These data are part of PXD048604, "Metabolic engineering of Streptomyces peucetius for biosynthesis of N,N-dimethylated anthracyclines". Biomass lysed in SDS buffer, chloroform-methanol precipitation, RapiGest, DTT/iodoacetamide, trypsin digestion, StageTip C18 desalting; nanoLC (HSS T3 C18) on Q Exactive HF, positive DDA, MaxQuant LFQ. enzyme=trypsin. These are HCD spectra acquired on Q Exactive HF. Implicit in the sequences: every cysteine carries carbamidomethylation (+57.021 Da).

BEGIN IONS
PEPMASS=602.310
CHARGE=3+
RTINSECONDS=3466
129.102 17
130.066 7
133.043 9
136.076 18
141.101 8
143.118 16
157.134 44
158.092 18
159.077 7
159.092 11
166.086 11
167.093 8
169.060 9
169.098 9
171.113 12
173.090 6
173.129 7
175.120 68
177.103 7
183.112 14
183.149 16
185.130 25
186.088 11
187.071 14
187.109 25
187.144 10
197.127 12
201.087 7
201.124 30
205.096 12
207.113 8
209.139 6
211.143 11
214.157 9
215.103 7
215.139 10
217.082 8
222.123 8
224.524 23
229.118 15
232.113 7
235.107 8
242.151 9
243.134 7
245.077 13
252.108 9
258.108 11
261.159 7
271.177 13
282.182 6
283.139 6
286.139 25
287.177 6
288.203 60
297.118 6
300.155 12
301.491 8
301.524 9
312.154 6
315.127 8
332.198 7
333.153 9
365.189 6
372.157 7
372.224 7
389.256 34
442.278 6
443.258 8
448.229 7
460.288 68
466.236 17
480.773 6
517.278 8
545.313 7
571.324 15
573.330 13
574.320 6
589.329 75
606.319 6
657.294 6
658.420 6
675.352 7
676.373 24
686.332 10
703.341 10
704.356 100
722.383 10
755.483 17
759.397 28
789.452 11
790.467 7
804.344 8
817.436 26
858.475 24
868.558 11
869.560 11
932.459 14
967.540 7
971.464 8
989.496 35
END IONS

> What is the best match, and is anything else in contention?
1. ALFGQGELGDLDEATLR (0.99)

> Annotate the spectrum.
| m/z | ion |
|---|---|
| 175.120 | y1 |
| 288.203 | y2 |
| 389.256 | y3 |
| 460.288 | y4 |
| 589.329 | y5 |
| 704.356 | y6 |
| 817.436 | y7 |
| 932.459 | y8 |
| 989.496 | y9 |
| 185.130 | b2 |
| 332.198 | b3 |
| 517.278 | b5 |
| 703.341 | b7 |
| 158.092 | y1-NH3 |
| 271.177 | y2-NH3 |
| 372.224 | y3-NH3 |
| 442.278 | y4-H2O |
| 443.258 | y4-NH3 |
| 571.324 | y5-H2O |
| 971.464 | b10-NH3 |
| 157.134 | a2 |
| 143.118 | int(LG-CO) |
| 159.077 | int(GE-CO) |
| 169.060 | int(GE-H2O) |
| 171.113 | int(LG) |
| 173.090 | int(AT) |
| 177.103 | int(FG-CO) |
| 186.088 | int(GQ) |
| 187.071 | int(GE) |
| 187.144 | int(TL-CO) |
| 197.127 | int(TL-H2O) |
| 201.087 | int(EA) |
| 201.124 | int(DL-CO) |
| 205.096 | int(FG) |
| 215.139 | int(TL) |
| 217.082 | int(DE-CO) |
| 229.118 | int(DL) |
| 243.134 | int(EL) |
| 245.077 | int(DE) |
| 261.159 | int(LF) |
| 286.139 | int(LGD) |
| 300.155 | int(GEL) |
| 333.153 | int(FGQ) |